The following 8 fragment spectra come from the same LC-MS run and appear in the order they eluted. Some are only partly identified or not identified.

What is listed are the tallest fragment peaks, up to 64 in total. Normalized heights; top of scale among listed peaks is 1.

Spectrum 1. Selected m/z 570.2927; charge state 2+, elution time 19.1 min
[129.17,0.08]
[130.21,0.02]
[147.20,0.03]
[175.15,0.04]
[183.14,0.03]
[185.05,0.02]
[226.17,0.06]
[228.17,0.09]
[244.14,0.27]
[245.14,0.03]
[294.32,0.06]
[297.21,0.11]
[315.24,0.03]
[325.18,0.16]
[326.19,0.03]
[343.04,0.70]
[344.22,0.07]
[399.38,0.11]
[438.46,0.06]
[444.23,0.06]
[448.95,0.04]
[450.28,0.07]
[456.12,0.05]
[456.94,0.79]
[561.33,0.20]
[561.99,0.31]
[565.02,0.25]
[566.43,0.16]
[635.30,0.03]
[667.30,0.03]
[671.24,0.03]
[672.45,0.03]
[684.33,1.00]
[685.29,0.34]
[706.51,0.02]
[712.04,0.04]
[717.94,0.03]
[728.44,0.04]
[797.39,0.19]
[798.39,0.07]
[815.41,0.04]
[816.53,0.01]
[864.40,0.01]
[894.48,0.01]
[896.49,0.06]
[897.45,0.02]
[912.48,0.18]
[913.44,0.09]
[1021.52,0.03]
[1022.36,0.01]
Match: ENVLPHSTSR (prob. 99%)
Explained peaks: 175.15 y1, 226.17 b2-H2O, 244.14 b2 or y2-H2O, 294.32 y5++, 315.24 a3, 325.18 b3-H2O, 343.04 b3 or y6++, 399.38 y7++, 448.95 y8++, 450.28 y4, 456.12 b4, 561.33 precursor-H2O++, 667.30 y6-NH3, 672.45 b6-H2O, 684.33 y6, 685.29 y6 M+1, 797.39 y7, 798.39 y7 M+1, 896.49 y8, 897.45 y8 M+1

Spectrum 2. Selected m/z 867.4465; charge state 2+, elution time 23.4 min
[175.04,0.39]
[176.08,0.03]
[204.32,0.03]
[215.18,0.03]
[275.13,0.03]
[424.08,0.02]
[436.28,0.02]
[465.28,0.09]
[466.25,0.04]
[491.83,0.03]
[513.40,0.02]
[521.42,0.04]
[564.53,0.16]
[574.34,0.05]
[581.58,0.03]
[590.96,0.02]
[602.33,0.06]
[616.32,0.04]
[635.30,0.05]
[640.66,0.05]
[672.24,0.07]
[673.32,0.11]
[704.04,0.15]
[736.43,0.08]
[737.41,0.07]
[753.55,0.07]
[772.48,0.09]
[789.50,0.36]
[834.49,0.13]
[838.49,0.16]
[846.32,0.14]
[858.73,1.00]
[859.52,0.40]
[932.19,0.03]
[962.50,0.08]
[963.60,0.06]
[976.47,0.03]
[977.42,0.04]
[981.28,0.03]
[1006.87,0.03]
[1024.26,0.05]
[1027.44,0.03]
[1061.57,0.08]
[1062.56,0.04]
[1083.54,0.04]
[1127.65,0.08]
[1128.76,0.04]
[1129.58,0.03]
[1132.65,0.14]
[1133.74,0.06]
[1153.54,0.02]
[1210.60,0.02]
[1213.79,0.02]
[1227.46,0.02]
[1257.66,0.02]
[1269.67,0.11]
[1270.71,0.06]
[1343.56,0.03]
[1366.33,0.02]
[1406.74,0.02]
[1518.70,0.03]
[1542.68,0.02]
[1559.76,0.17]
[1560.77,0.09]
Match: LHRNNIFEESYRR (prob. 90%)
Explained peaks: 175.04 y1, 521.42 b4, 635.30 b5, 858.73 precursor-H2O++, 1153.54 b9, 1542.68 b12-NH3, 1559.76 b12, 1560.77 b12 M+1

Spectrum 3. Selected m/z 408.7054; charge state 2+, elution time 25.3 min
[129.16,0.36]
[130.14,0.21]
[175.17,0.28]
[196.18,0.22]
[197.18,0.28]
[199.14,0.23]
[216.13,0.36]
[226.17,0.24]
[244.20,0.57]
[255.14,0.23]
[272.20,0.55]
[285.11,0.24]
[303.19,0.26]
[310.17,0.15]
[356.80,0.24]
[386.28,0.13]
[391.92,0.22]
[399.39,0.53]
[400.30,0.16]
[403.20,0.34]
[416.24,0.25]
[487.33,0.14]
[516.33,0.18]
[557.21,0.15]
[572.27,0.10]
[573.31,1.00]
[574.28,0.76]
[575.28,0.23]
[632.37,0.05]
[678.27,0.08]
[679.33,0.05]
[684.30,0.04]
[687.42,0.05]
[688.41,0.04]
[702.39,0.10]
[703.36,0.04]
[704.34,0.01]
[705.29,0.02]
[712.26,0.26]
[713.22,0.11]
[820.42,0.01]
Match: NEGLMPR (prob. 99%)
Explained peaks: 175.17 y1, 216.13 a2, 226.17 b2-H2O, 244.20 b2, 255.14 y2-NH3, 272.20 y2, 386.28 y3-NH3 or a4, 399.39 precursor-H2O++, 403.20 y3, 516.33 y4, 573.31 y5, 684.30 y6-H2O, 702.39 y6, 703.36 y6 M+1

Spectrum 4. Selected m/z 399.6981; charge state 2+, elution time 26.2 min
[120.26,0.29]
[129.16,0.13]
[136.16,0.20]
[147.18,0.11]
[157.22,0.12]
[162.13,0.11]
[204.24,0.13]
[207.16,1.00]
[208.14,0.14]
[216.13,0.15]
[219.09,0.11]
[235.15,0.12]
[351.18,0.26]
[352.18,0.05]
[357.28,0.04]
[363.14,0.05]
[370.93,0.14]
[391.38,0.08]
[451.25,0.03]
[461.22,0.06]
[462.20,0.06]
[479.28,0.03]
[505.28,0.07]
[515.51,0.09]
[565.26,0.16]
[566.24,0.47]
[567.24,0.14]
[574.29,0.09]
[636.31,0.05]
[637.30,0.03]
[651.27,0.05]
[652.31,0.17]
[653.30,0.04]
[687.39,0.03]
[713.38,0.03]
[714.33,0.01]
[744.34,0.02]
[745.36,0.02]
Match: no peptide assigned

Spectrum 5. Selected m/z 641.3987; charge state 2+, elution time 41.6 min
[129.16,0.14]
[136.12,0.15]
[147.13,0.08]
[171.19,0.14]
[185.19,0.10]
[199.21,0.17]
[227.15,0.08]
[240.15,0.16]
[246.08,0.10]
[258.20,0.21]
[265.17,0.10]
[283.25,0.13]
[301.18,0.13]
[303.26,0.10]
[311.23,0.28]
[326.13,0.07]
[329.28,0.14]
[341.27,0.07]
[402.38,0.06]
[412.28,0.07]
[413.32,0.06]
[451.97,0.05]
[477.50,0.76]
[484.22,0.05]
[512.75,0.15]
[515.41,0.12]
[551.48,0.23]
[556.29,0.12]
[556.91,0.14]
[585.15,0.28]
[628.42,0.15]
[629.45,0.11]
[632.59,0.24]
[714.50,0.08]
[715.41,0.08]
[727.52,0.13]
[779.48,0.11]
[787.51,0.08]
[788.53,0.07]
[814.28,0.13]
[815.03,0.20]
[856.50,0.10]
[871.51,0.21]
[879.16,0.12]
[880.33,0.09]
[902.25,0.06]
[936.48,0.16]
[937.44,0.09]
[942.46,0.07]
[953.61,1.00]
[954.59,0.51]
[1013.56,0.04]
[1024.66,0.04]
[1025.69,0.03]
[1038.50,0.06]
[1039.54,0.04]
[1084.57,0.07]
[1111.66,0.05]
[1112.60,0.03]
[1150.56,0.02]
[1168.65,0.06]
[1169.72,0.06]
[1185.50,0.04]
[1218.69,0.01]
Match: LGSAPEVLLVRK (prob. 99%)
Explained peaks: 129.16 y1-H2O, 147.13 y1, 171.19 b2, 240.15 b3-H2O, 258.20 b3, 301.18 a4, 303.26 y2, 311.23 b4-H2O, 329.28 b4, 402.38 y3, 477.50 y8++, 515.41 y4, 556.29 y10++, 585.15 y11++, 628.42 y5, 632.59 precursor-H2O++, 727.52 y6, 856.50 y7, 953.61 y8, 954.59 y8 M+1, 1024.66 y9, 1025.69 y9 M+1, 1111.66 y10, 1112.60 y10 M+1, 1168.65 y11

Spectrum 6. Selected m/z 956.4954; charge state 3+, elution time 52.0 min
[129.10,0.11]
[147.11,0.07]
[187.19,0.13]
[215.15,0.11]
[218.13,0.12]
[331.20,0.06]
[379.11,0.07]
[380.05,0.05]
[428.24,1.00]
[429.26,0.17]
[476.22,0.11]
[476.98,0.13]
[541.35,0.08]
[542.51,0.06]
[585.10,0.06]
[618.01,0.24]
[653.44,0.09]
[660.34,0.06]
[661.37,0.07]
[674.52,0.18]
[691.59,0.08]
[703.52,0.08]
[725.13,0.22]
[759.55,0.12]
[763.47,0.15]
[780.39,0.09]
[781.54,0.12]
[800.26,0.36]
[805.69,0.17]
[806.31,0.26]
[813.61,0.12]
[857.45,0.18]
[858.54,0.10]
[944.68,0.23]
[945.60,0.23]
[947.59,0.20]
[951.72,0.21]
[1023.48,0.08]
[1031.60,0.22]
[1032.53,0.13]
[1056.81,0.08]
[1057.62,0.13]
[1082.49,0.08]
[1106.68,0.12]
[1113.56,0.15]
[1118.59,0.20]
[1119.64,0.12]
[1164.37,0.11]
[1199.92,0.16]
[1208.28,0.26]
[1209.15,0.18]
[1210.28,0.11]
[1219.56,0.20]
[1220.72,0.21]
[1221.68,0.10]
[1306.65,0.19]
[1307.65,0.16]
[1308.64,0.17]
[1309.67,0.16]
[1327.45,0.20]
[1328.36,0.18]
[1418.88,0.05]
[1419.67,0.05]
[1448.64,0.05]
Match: LTPANRPINPSTGELSTSSSSNDIPIAK (prob. 99%)
Explained peaks: 129.10 y1-H2O, 147.11 y1, 187.19 a2, 215.15 b2, 218.13 y2, 331.20 y3, 428.24 y4, 429.26 y4 M+1, 541.35 y5, 653.44 b6, 660.34 b13++, 725.13 b14++, 781.54 b15++, 857.45 y8, 858.54 y8 M+1, 1031.60 y10, 1032.53 y10 M+1, 1057.62 b10-NH3, 1106.68 b22++, 1118.59 y11, 1119.64 y11 M+1, 1164.37 b23++, 1219.56 y12, 1220.72 b24++, 1306.65 y13, 1307.65 y13 M+1, 1327.45 y26++, 1419.67 y14, 1448.64 b14

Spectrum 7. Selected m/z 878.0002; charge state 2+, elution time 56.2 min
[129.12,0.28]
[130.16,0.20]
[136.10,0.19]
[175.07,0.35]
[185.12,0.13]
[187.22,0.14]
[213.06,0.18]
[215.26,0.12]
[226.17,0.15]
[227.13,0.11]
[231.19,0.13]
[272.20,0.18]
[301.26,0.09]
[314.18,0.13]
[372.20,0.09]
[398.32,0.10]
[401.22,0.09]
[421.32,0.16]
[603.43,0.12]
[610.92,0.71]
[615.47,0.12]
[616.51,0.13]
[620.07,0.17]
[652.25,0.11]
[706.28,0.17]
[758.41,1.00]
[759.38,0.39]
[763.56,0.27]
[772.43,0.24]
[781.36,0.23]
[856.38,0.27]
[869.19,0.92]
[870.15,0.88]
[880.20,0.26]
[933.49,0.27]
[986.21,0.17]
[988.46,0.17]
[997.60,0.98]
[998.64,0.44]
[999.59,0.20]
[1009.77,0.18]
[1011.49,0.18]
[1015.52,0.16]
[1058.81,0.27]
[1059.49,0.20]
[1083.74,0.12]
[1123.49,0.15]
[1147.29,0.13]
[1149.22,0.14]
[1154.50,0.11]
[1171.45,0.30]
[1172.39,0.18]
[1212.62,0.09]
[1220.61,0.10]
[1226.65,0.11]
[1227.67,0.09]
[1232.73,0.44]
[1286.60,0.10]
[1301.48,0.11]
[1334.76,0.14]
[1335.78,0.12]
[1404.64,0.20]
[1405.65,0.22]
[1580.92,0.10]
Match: TLVLVSRLDHAEVFR (prob. 99%)
Explained peaks: 175.07 y1, 187.22 a2, 215.26 b2, 314.18 b3, 421.32 y3, 603.43 b11++ or y5-H2O, 615.47 y10++, 758.41 y6, 759.38 y6 M+1, 856.38 y7-NH3, 869.19 precursor-H2O++, 997.60 b9, 998.64 b9 M+1, 1212.62 y10-NH3, 1334.76 b12, 1335.78 b12 M+1, 1580.92 b14

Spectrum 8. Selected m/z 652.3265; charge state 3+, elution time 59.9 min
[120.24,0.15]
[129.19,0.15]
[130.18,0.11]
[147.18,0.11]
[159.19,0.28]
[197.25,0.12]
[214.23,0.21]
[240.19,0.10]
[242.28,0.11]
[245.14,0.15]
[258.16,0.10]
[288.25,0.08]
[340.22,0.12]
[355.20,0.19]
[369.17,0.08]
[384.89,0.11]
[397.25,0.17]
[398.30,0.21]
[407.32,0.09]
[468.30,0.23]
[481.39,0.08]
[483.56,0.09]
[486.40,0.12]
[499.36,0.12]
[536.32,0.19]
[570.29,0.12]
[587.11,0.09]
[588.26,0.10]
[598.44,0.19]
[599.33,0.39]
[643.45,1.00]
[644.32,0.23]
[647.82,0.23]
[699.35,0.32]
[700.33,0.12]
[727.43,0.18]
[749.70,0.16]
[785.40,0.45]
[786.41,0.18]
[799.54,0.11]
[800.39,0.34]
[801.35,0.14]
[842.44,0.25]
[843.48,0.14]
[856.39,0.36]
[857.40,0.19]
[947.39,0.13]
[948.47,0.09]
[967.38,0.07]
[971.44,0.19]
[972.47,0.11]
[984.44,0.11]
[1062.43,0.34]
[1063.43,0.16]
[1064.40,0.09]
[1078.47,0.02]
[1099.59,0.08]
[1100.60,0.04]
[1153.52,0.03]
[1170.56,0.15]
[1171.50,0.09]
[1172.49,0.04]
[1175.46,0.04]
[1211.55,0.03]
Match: KGLVTVEDEQAWMASYK (prob. 99%)
Explained peaks: 129.19 y1-H2O, 147.18 y1, 159.19 imm. W, 397.25 y3, 398.30 b4, 468.30 y4, 481.39 b5-H2O, 486.40 b9++, 499.36 b5, 598.44 b6, 599.33 y5, 727.43 b7, 785.40 y6, 786.41 y6 M+1, 842.44 b8, 843.48 b8 M+1, 856.39 y7, 857.40 y7 M+1, 967.38 y8-NH3, 971.44 b9, 972.47 b9 M+1, 984.44 y8, 1099.59 b10, 1100.60 b10 M+1, 1153.52 b11-NH3, 1170.56 b11, 1171.50 b11 M+1, 1211.55 y10-NH3

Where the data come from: Biological source: Mus musculus. Brain subcellular fractionation gave CHAPS-solubilised synaptic membranes; co-IP used anti-CTNND2 or IgG cross-linked to protein G magnetic beads; on-bead trypsin/LysC digestion; C18 StageTip desalting; LC-MS/MS on an Orbitrap Fusion. Conditions of this sample: strain: Swiss; material: brain synaptic membrane fraction; time: postnatal day 15. Enzyme: trypsin. Note that the data were acquired on Orbitrap Fusion with HCD fragmentation. Fragments were measured at unit resolution, so match them within 0.5 m/z.